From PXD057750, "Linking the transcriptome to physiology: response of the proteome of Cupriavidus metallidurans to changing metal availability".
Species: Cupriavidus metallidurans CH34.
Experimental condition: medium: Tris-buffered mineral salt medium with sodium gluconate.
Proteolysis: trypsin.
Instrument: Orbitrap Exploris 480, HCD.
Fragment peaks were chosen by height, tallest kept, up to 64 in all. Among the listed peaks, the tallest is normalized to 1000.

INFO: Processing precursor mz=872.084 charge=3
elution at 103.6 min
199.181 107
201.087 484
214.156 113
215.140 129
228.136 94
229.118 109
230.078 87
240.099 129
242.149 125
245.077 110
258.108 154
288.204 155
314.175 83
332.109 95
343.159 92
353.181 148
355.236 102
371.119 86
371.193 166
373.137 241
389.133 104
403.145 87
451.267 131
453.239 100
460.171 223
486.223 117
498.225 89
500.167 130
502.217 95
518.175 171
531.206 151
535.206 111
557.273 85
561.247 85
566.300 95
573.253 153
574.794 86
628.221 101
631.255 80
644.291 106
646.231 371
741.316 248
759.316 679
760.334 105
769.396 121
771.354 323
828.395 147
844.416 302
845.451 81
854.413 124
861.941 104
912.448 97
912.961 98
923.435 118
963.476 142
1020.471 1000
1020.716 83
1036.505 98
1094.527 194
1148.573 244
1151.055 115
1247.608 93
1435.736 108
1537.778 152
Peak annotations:
ion	m/z
b2	201.087
b3	314.175
y3	451.267
y4	566.300
y10++	574.794
y15++	861.941
y16++	912.448
y8	923.435
y9	1020.471
y18++	1036.505
y10	1148.573
y20++	1151.055
y13	1435.736
Possible sequences: {"AELNDFTTWTSTVKPGQGDDLYR": "99%"}
Modifications: none
Chemical formula: C115H172N30O40
Intensity explained: 27%
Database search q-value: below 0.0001
Protein: Amidohydrolase 3 domain-containing protein (Rmet_5313, Q1LCF4)
Location: 271-293
Taxon: Cupriavidus metallidurans
Neutral mass: 2613.230 Da